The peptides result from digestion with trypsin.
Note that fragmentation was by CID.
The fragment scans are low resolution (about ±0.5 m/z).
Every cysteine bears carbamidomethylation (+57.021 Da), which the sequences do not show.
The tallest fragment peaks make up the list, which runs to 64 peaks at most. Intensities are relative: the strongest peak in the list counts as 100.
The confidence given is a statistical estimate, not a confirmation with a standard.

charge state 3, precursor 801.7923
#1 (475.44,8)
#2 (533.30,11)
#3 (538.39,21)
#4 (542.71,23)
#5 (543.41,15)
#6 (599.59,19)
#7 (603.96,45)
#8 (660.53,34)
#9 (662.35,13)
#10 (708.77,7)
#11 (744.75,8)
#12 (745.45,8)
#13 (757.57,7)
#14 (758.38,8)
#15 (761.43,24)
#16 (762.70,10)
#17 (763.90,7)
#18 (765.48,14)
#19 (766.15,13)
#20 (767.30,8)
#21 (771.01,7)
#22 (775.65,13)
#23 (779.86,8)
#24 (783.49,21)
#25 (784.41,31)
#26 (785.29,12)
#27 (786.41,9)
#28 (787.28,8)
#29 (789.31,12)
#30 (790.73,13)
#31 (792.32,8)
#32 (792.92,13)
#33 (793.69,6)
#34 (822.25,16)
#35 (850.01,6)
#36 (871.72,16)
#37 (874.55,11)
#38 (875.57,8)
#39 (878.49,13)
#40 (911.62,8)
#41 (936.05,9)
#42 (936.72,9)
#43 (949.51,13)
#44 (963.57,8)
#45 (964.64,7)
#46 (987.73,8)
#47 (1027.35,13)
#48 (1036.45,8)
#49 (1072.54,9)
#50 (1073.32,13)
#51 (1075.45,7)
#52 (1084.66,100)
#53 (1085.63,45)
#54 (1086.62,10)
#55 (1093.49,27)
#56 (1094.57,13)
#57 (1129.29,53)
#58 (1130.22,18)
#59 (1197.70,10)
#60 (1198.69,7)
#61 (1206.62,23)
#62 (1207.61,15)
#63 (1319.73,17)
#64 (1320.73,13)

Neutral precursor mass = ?
2402.355 Da, found by subtracting 1.00728 from the m/z and multiplying the difference by 3.

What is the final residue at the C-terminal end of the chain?
It is lysine (K).

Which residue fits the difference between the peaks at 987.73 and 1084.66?
That is a gap of 96.93, so it matches proline (P) (residue mass 97.05).

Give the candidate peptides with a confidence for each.
NPPIDDLIASGILPILVECLLK
Confidence: 99%

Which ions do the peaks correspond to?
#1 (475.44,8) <?>
#2 (533.30,11) <y(4)>
#3 (538.39,21) <b(11)-H2O++>
#4 (542.71,23) <?>
#5 (543.41,15) <?>
#6 (599.59,19) <y(10)++>
#7 (603.96,45) <b(12)++>
#8 (660.53,34) <b(13)++>
#9 (662.35,13) <y(5)>
#10 (708.77,7) <b(14)++>
#11 (744.75,8) <?>
#12 (745.45,8) <?>
#13 (757.57,7) <?>
#14 (758.38,8) <?>
#15 (761.43,24) <y(6)>
#16 (762.70,10) <?>
#17 (763.90,7) <?>
#18 (765.48,14) <b(7) or b(15)++>
#19 (766.15,13) <?>
#20 (767.30,8) <?>
#21 (771.01,7) <?>
#22 (775.65,13) <?>
#23 (779.86,8) <?>
#24 (783.49,21) <?>
#25 (784.41,31) <?>
#26 (785.29,12) <?>
#27 (786.41,9) <?>
#28 (787.28,8) <?>
#29 (789.31,12) <?>
#30 (790.73,13) <?>
#31 (792.32,8) <?>
#32 (792.92,13) <?>
#33 (793.69,6) <?>
#34 (822.25,16) <b(16)++>
#35 (850.01,6) <?>
#36 (871.72,16) <b(17)++>
#37 (874.55,11) <y(7)>
#38 (875.57,8) <y(7) iso1>
#39 (878.49,13) <b(8)>
#40 (911.62,8) <?>
#41 (936.05,9) <b(18)++>
#42 (936.72,9) <?>
#43 (949.51,13) <b(9)>
#44 (963.57,8) <?>
#45 (964.64,7) <?>
#46 (987.73,8) <y(8)>
#47 (1027.35,13) <?>
#48 (1036.45,8) <b(10)>
#49 (1072.54,9) <b(20)++>
#50 (1073.32,13) <?>
#51 (1075.45,7) <?>
#52 (1084.66,100) <y(9)>
#53 (1085.63,45) <y(9) iso1>
#54 (1086.62,10) <?>
#55 (1093.49,27) <b(11)>
#56 (1094.57,13) <b(11) iso1>
#57 (1129.29,53) <b(21)++>
#58 (1130.22,18) <?>
#59 (1197.70,10) <y(10)>
#60 (1198.69,7) <y(10) iso1>
#61 (1206.62,23) <b(12)>
#62 (1207.61,15) <b(12) iso1>
#63 (1319.73,17) <b(13)>
#64 (1320.73,13) <b(13) iso1>

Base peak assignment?
That's y(9) at m/z 1084.66, in other words the last 9 residues (PILVECLLK), charge 1+.

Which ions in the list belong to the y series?
y4, y5, y6, y7, y8, y9 and y10.

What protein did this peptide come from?
Importin subunit alpha (A0A8W8IEY9), residues 100 to 121; the same sequence is also encoded elsewhere (other genes: 1).